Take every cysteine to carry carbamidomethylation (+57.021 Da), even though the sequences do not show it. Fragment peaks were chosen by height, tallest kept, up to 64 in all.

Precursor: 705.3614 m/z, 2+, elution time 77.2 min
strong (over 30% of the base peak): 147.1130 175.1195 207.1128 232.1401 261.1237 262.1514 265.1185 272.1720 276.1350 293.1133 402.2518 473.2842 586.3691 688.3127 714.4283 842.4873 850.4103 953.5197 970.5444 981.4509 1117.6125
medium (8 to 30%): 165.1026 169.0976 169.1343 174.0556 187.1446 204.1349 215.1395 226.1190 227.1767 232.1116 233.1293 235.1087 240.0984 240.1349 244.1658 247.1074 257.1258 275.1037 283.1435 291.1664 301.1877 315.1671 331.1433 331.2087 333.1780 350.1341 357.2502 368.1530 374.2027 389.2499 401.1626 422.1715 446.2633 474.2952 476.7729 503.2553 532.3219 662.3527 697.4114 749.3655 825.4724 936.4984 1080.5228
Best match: EYFQQQLAAVGR [high, 99%]
Modifications: none
Calculated mass: 1408.7099 Da
Mass error: -1.2 ppm
Bonds covered: 9 of 11
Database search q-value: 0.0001
Order not shown by the fragments: E1-Y2
Annotation: y1 = 175.1195, y2 = 232.1401, y3 = 331.2087, y5 = 473.2842, y6 = 586.3691, y7 = 714.4283, y8 = 842.4873, y9 = 970.5444, y10 = 1117.6125, b2 = 293.1133, y9-17 = 953.5197, b2-18 = 275.1037, b3-18 = 422.1715, a2 = 265.1185, int QQ = 257.1258, int FQ = 276.1350

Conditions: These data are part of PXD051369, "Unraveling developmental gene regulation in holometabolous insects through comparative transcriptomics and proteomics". The sample derives from Bombyx mori. Digested with trypsin. Which instrument and fragmentation? Orbitrap Exploris 480 and HCD.